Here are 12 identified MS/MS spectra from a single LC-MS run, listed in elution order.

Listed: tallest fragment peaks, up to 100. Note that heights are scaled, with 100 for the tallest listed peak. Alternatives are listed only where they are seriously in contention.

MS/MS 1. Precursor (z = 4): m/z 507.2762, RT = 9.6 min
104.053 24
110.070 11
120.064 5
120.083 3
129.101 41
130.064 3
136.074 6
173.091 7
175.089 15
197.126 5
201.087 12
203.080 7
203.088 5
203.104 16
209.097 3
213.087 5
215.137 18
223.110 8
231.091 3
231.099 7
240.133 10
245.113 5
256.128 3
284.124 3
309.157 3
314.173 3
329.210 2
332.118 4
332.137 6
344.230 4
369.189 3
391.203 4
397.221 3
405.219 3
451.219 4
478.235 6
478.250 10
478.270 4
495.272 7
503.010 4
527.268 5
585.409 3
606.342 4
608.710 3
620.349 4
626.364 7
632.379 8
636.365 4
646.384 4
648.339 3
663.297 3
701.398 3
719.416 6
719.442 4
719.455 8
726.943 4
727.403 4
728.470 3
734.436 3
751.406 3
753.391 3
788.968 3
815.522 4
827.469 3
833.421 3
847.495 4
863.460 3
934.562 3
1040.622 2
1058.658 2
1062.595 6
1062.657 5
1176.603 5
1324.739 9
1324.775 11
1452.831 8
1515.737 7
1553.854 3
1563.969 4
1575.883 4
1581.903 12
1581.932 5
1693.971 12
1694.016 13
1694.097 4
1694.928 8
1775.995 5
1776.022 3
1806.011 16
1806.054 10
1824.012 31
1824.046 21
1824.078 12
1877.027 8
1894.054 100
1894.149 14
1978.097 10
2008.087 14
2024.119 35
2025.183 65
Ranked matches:
1. MAEIEKFDKSKLKKTET: 99%
Interpreted peaks: immonium M at 104.053; y1 at 120.064; immonium F at 120.083; a2 at 175.089; b2 at 203.088; y2-H2O at 231.099; AEI internal at 314.173; b3 at 332.118; y3-H2O at 332.137; KSK internal at 344.230; KFD internal at 391.203; EKF internal at 405.219; FDKS internal at 478.235; y4 at 478.250; parent-NH3++++ at 503.010; y5 at 606.342; y16+++ at 632.379; b16+++ at 636.365; y6-H2O at 701.398; y6 at 719.442; y12++ at 726.943; y7 at 847.495; y8 at 934.562; y9 at 1062.657; y11 at 1324.739; y12 at 1452.831; y13 at 1581.903; y14 at 1694.928; y15-H2O at 1806.011; y15 at 1824.012; y16-H2O at 1877.027

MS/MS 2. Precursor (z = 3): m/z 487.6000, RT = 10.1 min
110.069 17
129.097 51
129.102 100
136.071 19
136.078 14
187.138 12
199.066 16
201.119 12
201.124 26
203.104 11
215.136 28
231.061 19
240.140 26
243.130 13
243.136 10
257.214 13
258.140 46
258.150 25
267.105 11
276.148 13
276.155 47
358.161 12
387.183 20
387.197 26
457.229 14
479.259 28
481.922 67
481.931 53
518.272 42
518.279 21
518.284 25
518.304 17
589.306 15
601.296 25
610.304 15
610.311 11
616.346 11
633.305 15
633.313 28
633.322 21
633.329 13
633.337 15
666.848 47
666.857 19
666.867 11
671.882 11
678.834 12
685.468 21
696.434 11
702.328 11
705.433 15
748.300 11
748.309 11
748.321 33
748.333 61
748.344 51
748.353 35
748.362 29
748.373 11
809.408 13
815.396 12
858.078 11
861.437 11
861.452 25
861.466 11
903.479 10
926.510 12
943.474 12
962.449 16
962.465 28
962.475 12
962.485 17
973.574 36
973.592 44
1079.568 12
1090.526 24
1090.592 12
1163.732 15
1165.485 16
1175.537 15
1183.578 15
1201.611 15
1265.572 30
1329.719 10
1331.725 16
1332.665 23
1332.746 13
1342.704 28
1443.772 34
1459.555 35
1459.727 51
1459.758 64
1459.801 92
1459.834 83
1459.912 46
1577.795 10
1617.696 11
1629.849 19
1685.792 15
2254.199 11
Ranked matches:
1. KLEKTIDDLEEK: 99%
Interpreted peaks: y1-H2O at 129.102; y3++ at 203.104; y2-H2O at 258.140; y2 at 276.155; DLE internal at 358.161; y3-H2O at 387.183; IDDL internal at 457.229; parent-NH3+++ at 481.922; y4 at 518.284; y10-H2O++ at 601.296; y10++ at 610.304; y5 at 633.313; y11++ at 666.848; b6-NH3 at 696.434; y6 at 748.333; y7 at 861.437; b8-NH3 at 926.510; b8 at 943.474; y8 at 962.465; y9 at 1090.592; y10-H2O at 1201.611; y11 at 1332.665

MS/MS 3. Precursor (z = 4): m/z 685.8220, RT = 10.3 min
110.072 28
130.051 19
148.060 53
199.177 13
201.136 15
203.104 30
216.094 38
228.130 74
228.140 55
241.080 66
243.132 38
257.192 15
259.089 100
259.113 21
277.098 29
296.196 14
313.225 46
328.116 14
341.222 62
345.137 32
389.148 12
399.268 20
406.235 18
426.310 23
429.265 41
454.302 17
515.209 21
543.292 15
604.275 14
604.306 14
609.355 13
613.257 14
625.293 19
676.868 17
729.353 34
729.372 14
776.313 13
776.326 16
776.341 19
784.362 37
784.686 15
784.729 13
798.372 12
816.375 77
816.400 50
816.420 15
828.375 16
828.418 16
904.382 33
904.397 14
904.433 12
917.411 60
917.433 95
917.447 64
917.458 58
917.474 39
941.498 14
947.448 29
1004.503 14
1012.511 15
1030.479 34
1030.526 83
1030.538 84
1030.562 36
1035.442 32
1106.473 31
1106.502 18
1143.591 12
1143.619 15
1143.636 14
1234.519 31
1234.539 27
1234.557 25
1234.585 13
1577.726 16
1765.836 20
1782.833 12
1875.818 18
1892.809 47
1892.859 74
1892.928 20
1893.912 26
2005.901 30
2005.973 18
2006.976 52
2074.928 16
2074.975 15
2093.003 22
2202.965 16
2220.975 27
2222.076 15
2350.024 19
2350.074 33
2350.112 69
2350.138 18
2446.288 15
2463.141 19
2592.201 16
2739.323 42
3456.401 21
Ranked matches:
1. LESHHGDQMAQKSQSTQISQELEE: 99%
Interpreted peaks: immonium H at 110.072; y1-H2O at 130.051; y1 at 148.060; b2 at 243.132; y2-H2O at 259.089; y2 at 277.098; SQE internal at 345.137; b5 at 604.275; y22++++ at 625.293; b7 at 776.326; b21+++ at 784.362; b21+++ M+1 at 784.686; b8 at 904.397; b17++ at 947.448; b9 at 1035.442; b10 at 1106.473; b11 at 1234.519; b14 at 1577.726; b16 at 1765.836; b17-H2O at 1875.818; b17 at 1893.912; b18 at 2006.976; b20 at 2222.076

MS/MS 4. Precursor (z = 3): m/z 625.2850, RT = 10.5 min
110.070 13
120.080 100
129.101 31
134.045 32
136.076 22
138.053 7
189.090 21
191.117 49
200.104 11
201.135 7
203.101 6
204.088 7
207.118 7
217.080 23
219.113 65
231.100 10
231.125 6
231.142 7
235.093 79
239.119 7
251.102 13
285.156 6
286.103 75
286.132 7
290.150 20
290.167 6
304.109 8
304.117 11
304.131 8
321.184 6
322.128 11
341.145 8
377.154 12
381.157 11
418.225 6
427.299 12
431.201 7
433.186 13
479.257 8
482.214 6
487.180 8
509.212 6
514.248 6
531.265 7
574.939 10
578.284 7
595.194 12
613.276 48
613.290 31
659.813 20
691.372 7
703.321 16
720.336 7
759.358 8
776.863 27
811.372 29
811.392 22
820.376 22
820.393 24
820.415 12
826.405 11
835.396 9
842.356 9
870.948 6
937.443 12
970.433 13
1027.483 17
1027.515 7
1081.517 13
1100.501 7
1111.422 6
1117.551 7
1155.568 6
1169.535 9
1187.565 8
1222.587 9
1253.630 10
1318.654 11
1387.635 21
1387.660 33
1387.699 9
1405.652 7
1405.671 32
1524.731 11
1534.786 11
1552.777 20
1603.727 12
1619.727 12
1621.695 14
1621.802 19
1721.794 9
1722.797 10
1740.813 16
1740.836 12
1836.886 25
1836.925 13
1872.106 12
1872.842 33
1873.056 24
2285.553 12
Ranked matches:
1. FAAQKTHQDQYSFSTD: 99%
Interpreted peaks: immonium H at 110.070; immonium F at 120.080; y1 at 134.045; immonium Y at 136.076; ST internal at 189.090; a2 at 191.117; AQ internal at 200.104; y2-H2O at 217.080; b2 at 219.113; y2 at 235.093; TH internal at 239.119; YS internal at 251.102; b3 at 290.150; y3-H2O at 304.117; y3 at 322.128; HQD internal at 381.157; b4 at 418.225; HQDQ internal at 509.212; b9++ at 514.248; b10++ at 578.284; b11++ at 659.813; b12++ at 703.321; y12-NH3++ at 720.336; b13++ at 776.863; b14-H2O++ at 811.372; b14++ at 820.376; b9 at 1027.483; b10 at 1155.568; b11 at 1318.654; b12-H2O at 1387.635; b12 at 1405.652; a13 at 1524.731; b13 at 1552.777; b14-H2O at 1621.695; b15-H2O at 1722.797; b15 at 1740.813

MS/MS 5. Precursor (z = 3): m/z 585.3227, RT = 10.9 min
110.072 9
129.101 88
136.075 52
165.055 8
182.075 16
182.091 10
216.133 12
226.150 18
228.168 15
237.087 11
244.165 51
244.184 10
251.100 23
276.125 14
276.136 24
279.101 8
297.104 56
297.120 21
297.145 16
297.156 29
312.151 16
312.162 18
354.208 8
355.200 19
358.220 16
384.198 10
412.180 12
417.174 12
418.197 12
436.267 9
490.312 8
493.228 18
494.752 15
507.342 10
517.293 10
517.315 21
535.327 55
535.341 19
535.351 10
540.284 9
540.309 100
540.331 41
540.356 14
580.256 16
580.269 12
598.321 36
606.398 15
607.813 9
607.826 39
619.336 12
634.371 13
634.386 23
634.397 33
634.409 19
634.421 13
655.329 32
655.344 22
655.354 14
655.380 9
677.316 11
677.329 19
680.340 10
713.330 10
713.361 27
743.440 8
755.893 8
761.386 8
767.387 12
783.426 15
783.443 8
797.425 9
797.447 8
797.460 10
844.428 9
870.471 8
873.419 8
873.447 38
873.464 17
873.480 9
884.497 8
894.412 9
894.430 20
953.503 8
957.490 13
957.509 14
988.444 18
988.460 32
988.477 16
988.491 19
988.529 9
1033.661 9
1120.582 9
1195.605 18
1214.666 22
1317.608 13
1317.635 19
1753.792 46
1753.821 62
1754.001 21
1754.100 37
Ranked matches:
1. (pyro)-QPVKVVYSSKDPAQPK: 99%
Interpreted peaks: y1-H2O at 129.101; immonium Y at 136.075; y2 at 244.165; PAQ internal at 297.156; y3-NH3 at 355.200; DPAQ internal at 412.180; SSKD internal at 418.197; b4 at 436.267; KVVY internal at 490.312; b5-H2O at 517.315; b5 at 535.327; y5 at 540.309; a6 at 606.398; b11++ at 607.826; b6 at 634.397; y6 at 655.344; b14++ at 755.893; y7 at 783.443; b7 at 797.460; y8 at 870.471; b8 at 884.497; b9-H2O at 953.503; y9 at 957.509; y10 at 1120.582; b11 at 1214.666

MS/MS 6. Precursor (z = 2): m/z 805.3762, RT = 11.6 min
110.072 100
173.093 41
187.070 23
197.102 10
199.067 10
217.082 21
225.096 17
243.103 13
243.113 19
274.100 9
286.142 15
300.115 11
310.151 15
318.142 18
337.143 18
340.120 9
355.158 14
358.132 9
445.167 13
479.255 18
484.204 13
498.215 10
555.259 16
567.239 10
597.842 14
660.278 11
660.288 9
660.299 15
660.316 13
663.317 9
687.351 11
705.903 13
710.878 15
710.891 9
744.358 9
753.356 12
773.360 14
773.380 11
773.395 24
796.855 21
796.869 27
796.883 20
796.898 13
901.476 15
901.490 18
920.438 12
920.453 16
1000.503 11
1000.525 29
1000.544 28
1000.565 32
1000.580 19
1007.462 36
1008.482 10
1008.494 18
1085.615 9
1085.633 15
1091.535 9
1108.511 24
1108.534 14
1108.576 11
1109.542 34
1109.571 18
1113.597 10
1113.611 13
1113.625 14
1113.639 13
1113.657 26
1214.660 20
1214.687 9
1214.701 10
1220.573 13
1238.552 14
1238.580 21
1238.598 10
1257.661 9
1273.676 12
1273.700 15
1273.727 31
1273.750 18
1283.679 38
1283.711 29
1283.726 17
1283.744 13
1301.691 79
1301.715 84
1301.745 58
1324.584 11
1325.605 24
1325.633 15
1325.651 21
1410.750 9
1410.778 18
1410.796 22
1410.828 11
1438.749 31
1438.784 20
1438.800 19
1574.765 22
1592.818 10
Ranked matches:
1. EGVSETSFLSKSDHS: 99%
Interpreted peaks: immonium H at 110.072; b2 at 187.070; y2-H2O at 225.096; y2 at 243.113; b3 at 286.142; y3-H2O at 340.120; b4-H2O at 355.158; y3 at 358.132; y4 at 445.167; b5-H2O at 484.204; y5-H2O at 555.259; y6 at 660.299; b14-NH3++ at 744.358; y7 at 773.380; parent-NH3++ at 796.855; y8 at 920.453; y9 at 1007.462; y9 M+1 at 1008.482; y10-NH3 at 1091.535; y10 at 1108.534; y11-NH3 at 1220.573; y12 at 1324.584

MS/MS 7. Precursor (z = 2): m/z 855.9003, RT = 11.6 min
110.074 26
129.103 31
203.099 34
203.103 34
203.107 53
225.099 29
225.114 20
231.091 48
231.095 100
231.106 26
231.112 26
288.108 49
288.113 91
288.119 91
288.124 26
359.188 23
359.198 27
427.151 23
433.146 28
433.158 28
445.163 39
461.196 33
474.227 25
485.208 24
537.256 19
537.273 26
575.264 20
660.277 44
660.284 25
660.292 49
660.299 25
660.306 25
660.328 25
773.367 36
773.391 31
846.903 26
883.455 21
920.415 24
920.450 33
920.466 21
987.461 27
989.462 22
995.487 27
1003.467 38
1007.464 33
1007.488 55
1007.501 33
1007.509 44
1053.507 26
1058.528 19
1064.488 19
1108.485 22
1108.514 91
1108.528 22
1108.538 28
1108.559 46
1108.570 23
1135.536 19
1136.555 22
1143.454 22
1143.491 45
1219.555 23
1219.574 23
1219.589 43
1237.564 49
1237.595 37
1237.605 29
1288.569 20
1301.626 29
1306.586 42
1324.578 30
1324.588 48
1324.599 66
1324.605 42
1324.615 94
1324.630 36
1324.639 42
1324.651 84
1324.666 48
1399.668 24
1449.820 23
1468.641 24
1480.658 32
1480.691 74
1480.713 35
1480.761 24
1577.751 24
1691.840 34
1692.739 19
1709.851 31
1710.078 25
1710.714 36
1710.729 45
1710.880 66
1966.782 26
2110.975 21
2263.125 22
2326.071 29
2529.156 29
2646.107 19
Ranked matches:
1. TEGVSETSFLSKSDHS: 99%
Interpreted peaks: immonium H at 110.074; a2 at 203.103; y2-H2O at 225.099; b2 at 231.095; b3 at 288.119; y4-H2O at 427.151; y4 at 445.163; b5 at 474.227; y6 at 660.292; y7 at 773.367; parent-H2O++ at 846.903; b9-H2O at 920.415; y8 at 920.450; y9-H2O at 989.462; y9 at 1007.488; y10 at 1108.528; y11-H2O at 1219.555; y11 at 1237.564; y12-H2O at 1306.586; y12 at 1324.599; b14 at 1468.641; y14 at 1480.691

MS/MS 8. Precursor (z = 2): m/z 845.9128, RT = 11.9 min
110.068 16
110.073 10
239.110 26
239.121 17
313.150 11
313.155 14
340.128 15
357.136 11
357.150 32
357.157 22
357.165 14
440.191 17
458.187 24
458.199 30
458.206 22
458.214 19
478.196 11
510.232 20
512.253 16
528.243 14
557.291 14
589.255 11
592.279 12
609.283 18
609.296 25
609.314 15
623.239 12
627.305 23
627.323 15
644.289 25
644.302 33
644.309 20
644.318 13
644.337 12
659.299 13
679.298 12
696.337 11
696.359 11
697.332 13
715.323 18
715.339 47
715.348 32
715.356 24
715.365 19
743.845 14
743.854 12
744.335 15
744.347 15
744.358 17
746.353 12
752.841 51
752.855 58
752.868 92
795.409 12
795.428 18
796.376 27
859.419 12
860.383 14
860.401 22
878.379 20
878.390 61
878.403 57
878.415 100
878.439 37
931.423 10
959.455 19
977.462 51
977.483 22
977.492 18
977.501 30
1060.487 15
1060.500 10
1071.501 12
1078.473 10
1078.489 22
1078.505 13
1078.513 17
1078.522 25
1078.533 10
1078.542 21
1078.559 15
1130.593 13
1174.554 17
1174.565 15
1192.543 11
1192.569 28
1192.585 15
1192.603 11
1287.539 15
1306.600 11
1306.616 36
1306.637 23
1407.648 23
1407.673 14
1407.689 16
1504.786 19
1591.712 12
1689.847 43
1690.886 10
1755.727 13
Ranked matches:
1. VSPTNNTVYASVTHSN: 99%
Interpreted peaks: immonium H at 110.073; PTN internal at 313.150; y3-NH3 at 340.128; y3 at 357.150; y4-H2O at 440.191; y4 at 458.199; PTNNT internal at 528.243; PTNNTV internal at 627.305; y6 at 644.302; b7-H2O at 696.337; b7-NH3 at 697.332; y7 at 715.339; y14-H2O++ at 743.854; y14-NH3++ at 744.347; y14-H2O++ M+1 at 744.358; y14++ at 752.855; b8-H2O at 795.409; y15++ at 796.376; y8-H2O at 860.383; y8 at 878.403; b9-NH3 at 959.455; y9 at 977.462; y10-H2O at 1060.500; y10 at 1078.513; y11-H2O at 1174.554; y11 at 1192.569; y12 at 1306.600; y13 at 1407.648; y15 at 1591.712

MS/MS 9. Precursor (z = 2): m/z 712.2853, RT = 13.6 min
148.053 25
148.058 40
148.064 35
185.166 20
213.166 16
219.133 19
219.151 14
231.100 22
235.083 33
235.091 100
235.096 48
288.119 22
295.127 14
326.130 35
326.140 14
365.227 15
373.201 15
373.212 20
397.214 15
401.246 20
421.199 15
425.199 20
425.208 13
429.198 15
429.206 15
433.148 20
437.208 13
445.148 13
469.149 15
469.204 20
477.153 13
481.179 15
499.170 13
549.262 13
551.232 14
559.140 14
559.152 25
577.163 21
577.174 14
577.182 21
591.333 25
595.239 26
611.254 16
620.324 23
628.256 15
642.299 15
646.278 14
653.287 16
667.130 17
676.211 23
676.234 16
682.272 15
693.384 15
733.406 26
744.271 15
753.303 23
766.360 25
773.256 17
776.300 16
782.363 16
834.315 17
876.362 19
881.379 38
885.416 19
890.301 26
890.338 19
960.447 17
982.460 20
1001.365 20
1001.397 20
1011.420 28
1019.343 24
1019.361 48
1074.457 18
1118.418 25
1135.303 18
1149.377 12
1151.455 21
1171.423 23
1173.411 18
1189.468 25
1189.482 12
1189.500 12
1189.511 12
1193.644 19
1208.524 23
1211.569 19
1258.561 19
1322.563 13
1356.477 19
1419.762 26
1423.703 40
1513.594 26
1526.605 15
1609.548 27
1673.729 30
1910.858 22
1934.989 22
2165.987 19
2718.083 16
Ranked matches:
1. EVDVDDCQDVASE: 90%
Interpreted peaks: y1 at 148.058; y2 at 235.091; y3-H2O at 288.119; b3-H2O at 326.130; b4-H2O at 425.199; b7 at 776.300; b9-H2O at 1001.365; b9 at 1019.361; b10 at 1118.418; b11-H2O at 1171.423; b11 at 1189.468

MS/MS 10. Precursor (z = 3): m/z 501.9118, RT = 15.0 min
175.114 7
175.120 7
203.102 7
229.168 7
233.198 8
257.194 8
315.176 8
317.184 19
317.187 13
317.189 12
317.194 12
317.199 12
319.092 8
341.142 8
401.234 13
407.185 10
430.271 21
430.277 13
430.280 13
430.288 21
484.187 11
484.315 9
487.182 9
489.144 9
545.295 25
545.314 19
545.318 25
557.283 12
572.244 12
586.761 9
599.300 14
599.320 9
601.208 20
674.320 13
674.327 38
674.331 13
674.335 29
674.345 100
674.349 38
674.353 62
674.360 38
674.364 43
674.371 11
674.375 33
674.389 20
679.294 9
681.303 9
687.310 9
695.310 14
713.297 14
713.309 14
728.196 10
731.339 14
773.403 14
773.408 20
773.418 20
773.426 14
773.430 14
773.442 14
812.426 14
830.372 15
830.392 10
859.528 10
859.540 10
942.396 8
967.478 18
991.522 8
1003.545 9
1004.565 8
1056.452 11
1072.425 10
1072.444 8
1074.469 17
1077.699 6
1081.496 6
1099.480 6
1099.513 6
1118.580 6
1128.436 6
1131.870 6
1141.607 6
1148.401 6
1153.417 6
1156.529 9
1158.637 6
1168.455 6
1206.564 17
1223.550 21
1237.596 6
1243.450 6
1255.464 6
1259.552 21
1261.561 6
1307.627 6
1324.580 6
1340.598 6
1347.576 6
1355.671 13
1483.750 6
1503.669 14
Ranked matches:
1. ISEGNETVEDIAAR: 99%
Interpreted peaks: y1 at 175.120; y3 at 317.194; y4 at 430.277; y5 at 545.295; y6 at 674.345; y13-NH3++ at 687.310; b7-H2O at 713.309; b7 at 731.339; y7 at 773.418; b8 at 830.392; b9-NH3 at 942.396; b10-H2O at 1056.452; b10 at 1074.469; y10-H2O at 1099.513; y11-H2O at 1156.529

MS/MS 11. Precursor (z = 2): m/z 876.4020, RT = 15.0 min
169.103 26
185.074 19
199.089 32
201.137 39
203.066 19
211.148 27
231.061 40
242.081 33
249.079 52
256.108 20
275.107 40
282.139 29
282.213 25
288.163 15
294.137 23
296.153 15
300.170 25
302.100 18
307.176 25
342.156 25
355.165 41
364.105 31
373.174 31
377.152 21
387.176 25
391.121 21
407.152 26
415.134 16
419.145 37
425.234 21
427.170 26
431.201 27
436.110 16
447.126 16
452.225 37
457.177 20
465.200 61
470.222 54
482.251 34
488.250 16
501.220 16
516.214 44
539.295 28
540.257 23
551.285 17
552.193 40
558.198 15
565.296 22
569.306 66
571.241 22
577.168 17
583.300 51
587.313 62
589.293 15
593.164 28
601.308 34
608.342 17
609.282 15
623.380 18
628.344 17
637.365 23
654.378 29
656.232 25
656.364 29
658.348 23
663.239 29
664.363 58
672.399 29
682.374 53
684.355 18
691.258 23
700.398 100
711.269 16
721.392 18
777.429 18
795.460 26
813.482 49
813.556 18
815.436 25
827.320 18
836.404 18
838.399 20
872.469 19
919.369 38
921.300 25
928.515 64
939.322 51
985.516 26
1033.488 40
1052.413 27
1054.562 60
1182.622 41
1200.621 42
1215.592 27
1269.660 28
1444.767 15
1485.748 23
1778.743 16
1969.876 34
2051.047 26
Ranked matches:
1. LPTTSTVIDGSQSTDDD: 99%
Interpreted peaks: b2 at 211.148; y2-H2O at 231.061; y2 at 249.079; STV internal at 288.163; y3 at 364.105; IDGS internal at 373.174; STDD internal at 419.145; y5 at 552.193; b6-H2O at 583.300; PTTSTV internal at 587.313; y6-NH3 at 663.239; a7 at 672.399; b7-H2O at 682.374; b7 at 700.398; b8-H2O at 795.460; b8 at 813.482; y9-H2O at 921.300; b9 at 928.515; y9 at 939.322; b10 at 985.516; y10 at 1052.413; b11-H2O at 1054.562; b12-H2O at 1182.622; b12 at 1200.621; b13-H2O at 1269.660; b15-H2O at 1485.748

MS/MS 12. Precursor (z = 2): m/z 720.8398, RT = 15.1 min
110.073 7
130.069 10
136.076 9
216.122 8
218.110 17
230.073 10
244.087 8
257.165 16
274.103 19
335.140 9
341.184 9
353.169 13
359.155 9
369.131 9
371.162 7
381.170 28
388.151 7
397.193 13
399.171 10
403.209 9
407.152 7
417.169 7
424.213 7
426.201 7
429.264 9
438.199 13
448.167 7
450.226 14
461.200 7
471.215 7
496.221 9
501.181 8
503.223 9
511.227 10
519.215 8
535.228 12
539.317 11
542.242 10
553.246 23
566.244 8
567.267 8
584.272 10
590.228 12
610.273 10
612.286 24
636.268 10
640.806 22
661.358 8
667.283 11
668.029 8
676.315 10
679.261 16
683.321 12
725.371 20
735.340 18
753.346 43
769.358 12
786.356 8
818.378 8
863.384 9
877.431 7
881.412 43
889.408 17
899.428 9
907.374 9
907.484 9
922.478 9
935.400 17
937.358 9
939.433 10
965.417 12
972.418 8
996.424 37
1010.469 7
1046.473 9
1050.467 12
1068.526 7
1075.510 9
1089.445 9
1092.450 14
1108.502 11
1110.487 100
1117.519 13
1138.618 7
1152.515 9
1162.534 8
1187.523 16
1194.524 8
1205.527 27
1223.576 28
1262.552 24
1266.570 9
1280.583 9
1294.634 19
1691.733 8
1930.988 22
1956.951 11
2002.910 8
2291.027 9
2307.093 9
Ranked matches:
1. GPGPEDTVQDNLGAA: 99%
Interpreted peaks: y3 at 218.110; b5 at 438.199; b6-H2O at 535.228; y6-H2O at 542.242; b6 at 553.246; b7-H2O at 636.268; b8-H2O at 735.340; b8 at 753.346; y8-H2O at 769.358; b9-H2O at 863.384; b9 at 881.412; b10 at 996.424; b11-H2O at 1092.450; b11 at 1110.487; b12-H2O at 1205.527; b12 at 1223.576; b13-H2O at 1262.552; b13 at 1280.583

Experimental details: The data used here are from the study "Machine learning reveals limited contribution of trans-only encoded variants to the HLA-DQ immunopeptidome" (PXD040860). This sample is of Homo sapiens origin. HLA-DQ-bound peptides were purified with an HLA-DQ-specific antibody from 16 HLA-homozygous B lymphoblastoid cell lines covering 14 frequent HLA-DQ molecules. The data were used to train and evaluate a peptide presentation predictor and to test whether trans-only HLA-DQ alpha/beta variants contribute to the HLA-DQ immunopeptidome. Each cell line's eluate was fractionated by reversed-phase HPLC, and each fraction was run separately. Recorded for this sample: run type: fraction series; strain: IHW09060; material: HLA-homozygous B lymphoblastoid cells; medium: RPMI with 15% fetal bovine serum and sodium pyruvate; extract: HLA-DQ-bound peptides (SPVL3 antibody affinity eluate); fraction: RP-HPLC fraction 18. There was no protease digestion in this experiment. MS/MS acquired on TripleTOF 5600.